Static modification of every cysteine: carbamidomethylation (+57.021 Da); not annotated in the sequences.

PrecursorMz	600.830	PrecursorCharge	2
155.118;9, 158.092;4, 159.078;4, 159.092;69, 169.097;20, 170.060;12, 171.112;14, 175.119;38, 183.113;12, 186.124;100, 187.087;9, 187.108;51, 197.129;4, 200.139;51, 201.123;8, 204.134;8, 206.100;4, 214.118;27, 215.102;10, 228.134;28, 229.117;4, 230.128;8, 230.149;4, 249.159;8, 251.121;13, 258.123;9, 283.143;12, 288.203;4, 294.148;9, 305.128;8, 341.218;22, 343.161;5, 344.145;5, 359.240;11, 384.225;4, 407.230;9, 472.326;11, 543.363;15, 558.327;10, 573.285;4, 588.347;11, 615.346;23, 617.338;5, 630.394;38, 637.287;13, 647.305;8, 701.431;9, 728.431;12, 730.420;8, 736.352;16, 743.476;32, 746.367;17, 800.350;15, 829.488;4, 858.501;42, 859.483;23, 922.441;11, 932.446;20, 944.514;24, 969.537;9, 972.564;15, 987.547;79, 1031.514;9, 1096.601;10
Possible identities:
  NVEDLSAIALR: 99%
Formula: C51H89N15O18
Theoretical neutral mass: 1199.6510 Da
Explained intensity: 38%
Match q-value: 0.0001
Protein match: L-lactate dehydrogenase (lldD, Q9HV37)
Residues: 38-48
Peak identities:
155.118;9 <n/a>, 158.092;4 <y1-NH3>, 159.078;4 <n/a>, 159.092;69 <n/a>, 169.097;20 <n/a>, 170.060;12 <n/a>, 171.112;14 <n/a>, 175.119;38 <y1>, 183.113;12 <n/a>, 186.124;100 <a2>, 187.087;9 <n/a>, 187.108;51 <n/a>, 197.129;4 <n/a>, 200.139;51 <n/a>, 201.123;8 <n/a>, 204.134;8 <n/a>, 206.100;4 <n/a>, 214.118;27 <b2>, 215.102;10 <n/a>, 228.134;28 <n/a>, 229.117;4 <n/a>, 230.128;8 <n/a>, 230.149;4 <n/a>, 249.159;8 <n/a>, 251.121;13 <n/a>, 258.123;9 <n/a>, 283.143;12 <n/a>, 288.203;4 <y2>, 294.148;9 <n/a>, 305.128;8 <n/a>, 341.218;22 <n/a>, 343.161;5 <b3>, 344.145;5 <VED internal>, 359.240;11 <y3>, 384.225;4 <n/a>, 407.230;9 <n/a>, 472.326;11 <y4>, 543.363;15 <y5>, 558.327;10 <n/a>, 573.285;4 <n/a>, 588.347;11 <n/a>, 615.346;23 <n/a>, 617.338;5 <n/a>, 630.394;38 <y6>, 637.287;13 <n/a>, 647.305;8 <n/a>, 701.431;9 <n/a>, 728.431;12 <n/a>, 730.420;8 <n/a>, 736.352;16 <n/a>, 743.476;32 <y7>, 746.367;17 <n/a>, 800.350;15 <n/a>, 829.488;4 <n/a>, 858.501;42 <y8>, 859.483;23 <n/a>, 922.441;11 <n/a>, 932.446;20 <n/a>, 944.514;24 <n/a>, 969.537;9 <y9-H2O>, 972.564;15 <n/a>, 987.547;79 <y9>, 1031.514;9 <n/a>, 1096.601;10 <n/a>
Another precursor seems to contribute: NILMIGPTGVGK, 2+, precursor 600.34. Ions: y2 204.134, b2 228.134, b3 341.218, y6 558.327, y7 615.346, y8 728.431

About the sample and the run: The sample was obtained from Pseudomonas aeruginosa PAO1. Sample conditions: material: cells; medium: M9 minimal medium; time: 16 h (mid-log phase). Digest: trypsin. For these measurements the instrument was Q Exactive.